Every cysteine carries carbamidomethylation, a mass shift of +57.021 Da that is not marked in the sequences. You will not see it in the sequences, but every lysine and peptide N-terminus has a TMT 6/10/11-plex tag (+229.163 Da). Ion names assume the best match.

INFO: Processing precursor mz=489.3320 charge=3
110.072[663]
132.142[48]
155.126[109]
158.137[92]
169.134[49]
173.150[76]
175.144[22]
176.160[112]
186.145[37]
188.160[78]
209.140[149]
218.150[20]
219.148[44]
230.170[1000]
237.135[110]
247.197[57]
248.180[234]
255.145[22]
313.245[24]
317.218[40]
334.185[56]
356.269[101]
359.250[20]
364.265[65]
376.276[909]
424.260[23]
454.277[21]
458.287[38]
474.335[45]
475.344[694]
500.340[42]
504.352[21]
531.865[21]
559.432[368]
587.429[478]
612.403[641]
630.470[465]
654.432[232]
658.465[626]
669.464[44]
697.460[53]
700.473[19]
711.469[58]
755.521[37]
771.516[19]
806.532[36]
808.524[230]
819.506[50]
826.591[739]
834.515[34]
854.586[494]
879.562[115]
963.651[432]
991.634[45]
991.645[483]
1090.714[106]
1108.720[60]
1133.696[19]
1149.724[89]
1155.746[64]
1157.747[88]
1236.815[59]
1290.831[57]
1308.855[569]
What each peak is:
376.276,y1
475.344,y2
612.403,y3
711.469,y4
808.524,y5
879.562,y6
587.429,b1
658.465,b2
755.521,b3
854.586,b4
991.645,b5
1090.714,b6
359.250,y1-NH3
559.432,a1
630.470,a2
826.591,a4
963.651,a5
209.140,internal VH-CO
237.135,internal VH
334.185,internal PVH
110.072,immonium H
230.170,whole tag
Call: KAPVHVK
Conf.: 99%
Modified residues: only the fixed ones
Chemical formula: C60[13C]12H123N14[15N]3O14
Theoretical neutral mass: 1464.9749 Da
Mass error: -0.5 ppm
Backbone bonds with an ion: 6 of 6
From protein: Bifunctional glutamate/proline--tRNA ligase (EPRS1, P07814)
Species: Homo sapiens

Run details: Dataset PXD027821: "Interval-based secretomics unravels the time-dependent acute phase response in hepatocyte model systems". Sample species: Homo sapiens. Sample conditions: material: secretome (cell culture supernatant). The peptides result from digestion with trypsin. The instrument in this experiment was Q Exactive.